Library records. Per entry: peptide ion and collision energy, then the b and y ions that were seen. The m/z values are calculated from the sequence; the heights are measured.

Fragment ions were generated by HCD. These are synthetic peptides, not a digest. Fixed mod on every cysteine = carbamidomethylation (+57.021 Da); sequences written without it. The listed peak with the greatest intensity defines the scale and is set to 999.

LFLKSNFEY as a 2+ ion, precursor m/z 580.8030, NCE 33
x 182.081; abundance 999; ion y(1) | x 261.160; abundance 589; ion b(2) | x 311.124; abundance 40; ion y(2) | x 374.244; abundance 90; ion b(3) | x 425.745; abundance 10; ion b(7)(2+) | x 458.192; abundance 20; ion y(3) | x 502.339; abundance 30; ion b(4) | x 589.371; abundance 40; ion b(5) | x 659.267; abundance 20; ion y(5) | x 703.414; abundance 170; ion b(6) |
x 787.362; abundance 150; ion y(6) | x 850.482; abundance 210; ion b(7) | x 900.446; abundance 330; ion y(7) | x 979.525; abundance 70; ion b(8) | x 1047.515; abundance 80; ion y(8)

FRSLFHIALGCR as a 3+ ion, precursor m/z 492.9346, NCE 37
x 175.119; abundance 210; ion y(1) | x 304.177; abundance 50; ion b(2) | x 391.209; abundance 20; ion b(3) | x 392.171; abundance 170; ion y(3) | x 394.714; abundance 290; ion b(6)(2+) | x 451.256; abundance 50; ion b(7)(2+) | x 486.774; abundance 40; ion b(8)(2+) | x 504.293; abundance 150; ion b(4) | x 505.255; abundance 310; ion y(4) | x 576.292; abundance 999; ion y(5) |
x 651.361; abundance 869; ion b(5) | x 689.376; abundance 400; ion y(6) | x 788.420; abundance 320; ion b(6) | x 826.435; abundance 20; ion y(7)

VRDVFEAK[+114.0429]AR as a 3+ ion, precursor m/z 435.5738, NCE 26
x 175.119; abundance 80; ion y(1) | x 235.640; abundance 20; ion b(4)(2+) | x 244.651; abundance 60; ion y(3)(2+) | x 246.156; abundance 380; ion y(2) | x 256.177; abundance 20; ion b(2) | x 280.169; abundance 200; ion y(4)(2+) | x 309.174; abundance 40; ion b(5)(2+) | x 344.690; abundance 30; ion y(5)(2+) | x 371.204; abundance 160; ion b(3) | x 373.695; abundance 90; ion b(6)(2+) |
x 409.214; abundance 20; ion b(7)(2+) | x 418.225; abundance 40; ion y(6)(2+) | x 470.272; abundance 999; ion b(4) | x 488.294; abundance 559; ion y(3) | x 530.283; abundance 30; ion b(8)(2+) | x 559.331; abundance 959; ion y(4) | x 603.323; abundance 20; ion y(9)(2+) | x 617.341; abundance 719; ion b(5) | x 688.374; abundance 470; ion y(5) | x 746.383; abundance 370; ion b(6) |
x 817.420; abundance 90; ion b(7) | x 835.442; abundance 80; ion y(6)